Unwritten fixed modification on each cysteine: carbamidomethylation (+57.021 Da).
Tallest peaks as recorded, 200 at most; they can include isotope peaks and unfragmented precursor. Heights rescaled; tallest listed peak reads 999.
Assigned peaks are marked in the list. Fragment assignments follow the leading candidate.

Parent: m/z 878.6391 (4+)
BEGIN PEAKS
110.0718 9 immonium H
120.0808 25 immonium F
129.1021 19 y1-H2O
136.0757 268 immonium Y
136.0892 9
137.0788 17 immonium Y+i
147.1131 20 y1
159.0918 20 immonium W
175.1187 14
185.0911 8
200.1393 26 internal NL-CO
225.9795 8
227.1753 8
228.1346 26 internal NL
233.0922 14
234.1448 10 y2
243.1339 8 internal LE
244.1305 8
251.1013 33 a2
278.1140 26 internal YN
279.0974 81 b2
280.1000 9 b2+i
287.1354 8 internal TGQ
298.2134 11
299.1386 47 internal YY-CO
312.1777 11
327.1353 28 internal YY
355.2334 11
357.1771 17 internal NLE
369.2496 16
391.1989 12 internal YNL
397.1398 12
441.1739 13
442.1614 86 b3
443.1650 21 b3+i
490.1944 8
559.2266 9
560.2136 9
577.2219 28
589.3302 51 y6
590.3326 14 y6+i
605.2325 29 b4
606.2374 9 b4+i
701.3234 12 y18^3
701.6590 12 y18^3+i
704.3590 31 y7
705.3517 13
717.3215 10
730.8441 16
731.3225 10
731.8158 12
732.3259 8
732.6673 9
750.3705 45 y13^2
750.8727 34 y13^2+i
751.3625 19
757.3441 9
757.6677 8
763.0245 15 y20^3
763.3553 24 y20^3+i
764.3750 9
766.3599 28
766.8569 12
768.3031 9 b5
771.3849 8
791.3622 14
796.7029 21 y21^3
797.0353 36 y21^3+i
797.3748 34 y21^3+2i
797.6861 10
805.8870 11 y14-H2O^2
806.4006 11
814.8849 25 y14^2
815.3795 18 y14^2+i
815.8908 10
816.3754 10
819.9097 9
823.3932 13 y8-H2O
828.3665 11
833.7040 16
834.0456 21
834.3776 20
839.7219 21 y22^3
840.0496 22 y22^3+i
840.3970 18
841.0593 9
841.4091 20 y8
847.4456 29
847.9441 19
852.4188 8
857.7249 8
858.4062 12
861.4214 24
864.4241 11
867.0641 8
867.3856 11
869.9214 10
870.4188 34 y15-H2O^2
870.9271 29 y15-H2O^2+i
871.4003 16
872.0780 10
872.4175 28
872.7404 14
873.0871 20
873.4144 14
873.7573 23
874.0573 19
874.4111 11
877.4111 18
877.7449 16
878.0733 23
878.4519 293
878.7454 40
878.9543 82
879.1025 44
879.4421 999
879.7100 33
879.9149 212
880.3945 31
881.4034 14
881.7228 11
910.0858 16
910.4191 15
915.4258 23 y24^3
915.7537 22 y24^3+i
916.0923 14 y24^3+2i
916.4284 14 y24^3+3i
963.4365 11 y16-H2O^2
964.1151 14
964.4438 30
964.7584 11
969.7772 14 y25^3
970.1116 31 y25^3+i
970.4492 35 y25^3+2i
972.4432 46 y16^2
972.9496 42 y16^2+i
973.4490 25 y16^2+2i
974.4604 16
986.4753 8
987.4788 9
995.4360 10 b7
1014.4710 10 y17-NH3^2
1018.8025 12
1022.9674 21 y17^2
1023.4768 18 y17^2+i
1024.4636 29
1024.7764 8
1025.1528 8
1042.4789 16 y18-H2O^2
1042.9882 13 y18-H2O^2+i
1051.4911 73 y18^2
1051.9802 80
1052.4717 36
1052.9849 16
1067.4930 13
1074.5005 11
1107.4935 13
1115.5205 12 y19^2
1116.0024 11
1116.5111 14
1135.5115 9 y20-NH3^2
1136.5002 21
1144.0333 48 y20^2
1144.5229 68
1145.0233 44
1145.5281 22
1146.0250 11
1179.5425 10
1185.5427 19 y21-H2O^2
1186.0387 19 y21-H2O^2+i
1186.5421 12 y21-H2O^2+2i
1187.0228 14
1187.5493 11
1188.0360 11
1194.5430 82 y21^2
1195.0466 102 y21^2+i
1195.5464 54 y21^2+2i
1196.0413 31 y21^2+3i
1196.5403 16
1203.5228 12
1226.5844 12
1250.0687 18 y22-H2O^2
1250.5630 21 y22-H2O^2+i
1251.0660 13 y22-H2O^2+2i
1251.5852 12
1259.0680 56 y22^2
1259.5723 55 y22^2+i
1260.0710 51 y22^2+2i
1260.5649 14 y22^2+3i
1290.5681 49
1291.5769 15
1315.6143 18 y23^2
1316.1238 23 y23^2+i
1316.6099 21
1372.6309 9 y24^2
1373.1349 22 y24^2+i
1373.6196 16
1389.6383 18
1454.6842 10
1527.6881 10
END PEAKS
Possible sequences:
1) YDYYYNLETGQGTWEEPERFEHN(deam)GGQLSK, 98%
Mods: deamidation on N23
Calculated monoisotopic mass: 3510.5277 Da
Error: -0.1 ppm
Share of listed intensity explained: 42%
Bonds covered: 19 of 28
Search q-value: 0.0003
Precursor neutral mass: 3510.527 Da
Order taken from the database: Y1-D2, W14-E15, P17-E21, G24-L27

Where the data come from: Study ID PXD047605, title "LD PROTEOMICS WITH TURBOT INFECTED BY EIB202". Sample origin: Scophthalmus maximus. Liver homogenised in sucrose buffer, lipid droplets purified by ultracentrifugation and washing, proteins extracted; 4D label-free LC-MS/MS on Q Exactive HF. The sample: material: liver lipid droplets; time: 48 hours post-injection; treatment: PBS injection (control). Enzyme used for proteolysis: trypsin. Which instrument and fragmentation? Q Exactive HF and HCD.